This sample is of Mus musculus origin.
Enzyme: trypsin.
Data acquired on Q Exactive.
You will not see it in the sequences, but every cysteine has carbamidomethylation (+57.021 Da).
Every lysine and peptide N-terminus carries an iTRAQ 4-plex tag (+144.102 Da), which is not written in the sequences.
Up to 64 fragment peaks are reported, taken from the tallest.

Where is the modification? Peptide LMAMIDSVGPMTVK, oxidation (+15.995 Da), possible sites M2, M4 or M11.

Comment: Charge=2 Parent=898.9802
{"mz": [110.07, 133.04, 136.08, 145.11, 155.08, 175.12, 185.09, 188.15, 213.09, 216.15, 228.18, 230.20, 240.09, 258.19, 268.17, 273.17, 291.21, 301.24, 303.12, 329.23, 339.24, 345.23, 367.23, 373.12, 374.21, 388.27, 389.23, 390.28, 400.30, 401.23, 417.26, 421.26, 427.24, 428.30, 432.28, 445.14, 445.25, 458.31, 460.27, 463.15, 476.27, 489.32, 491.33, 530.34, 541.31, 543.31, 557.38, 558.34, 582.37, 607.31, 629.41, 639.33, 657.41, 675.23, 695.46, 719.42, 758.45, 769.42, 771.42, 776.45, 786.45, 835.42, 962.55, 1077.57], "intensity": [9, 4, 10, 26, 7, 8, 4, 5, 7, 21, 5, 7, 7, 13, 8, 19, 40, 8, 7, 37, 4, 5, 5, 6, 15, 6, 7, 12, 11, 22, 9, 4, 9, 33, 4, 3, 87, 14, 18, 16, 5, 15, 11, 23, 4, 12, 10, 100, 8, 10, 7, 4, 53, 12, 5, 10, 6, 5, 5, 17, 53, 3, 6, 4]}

Supporting ion data: b2 at 389.23 and b3 at 460.27. Fit: M4, not M2. Fits M4, not M11: b4 at 607.31, y5 at 719.42 and y6 at 776.45. M4 bears the modification, and the peptide is LMAM[Oxidation]IDSVGPMTVK.

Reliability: confident
Fragment ions:
cleaved tag	145.11
a1	230.20
b1	258.19
y1	291.21
b2	389.23
y2	390.28
a3	432.28
b3	460.27
y3	491.33
b4-CH4SO	543.31
b4	607.31
y5	719.42
b6-CH4SO	771.42
y6	776.45
b6	835.42
y8	962.55
y9	1077.57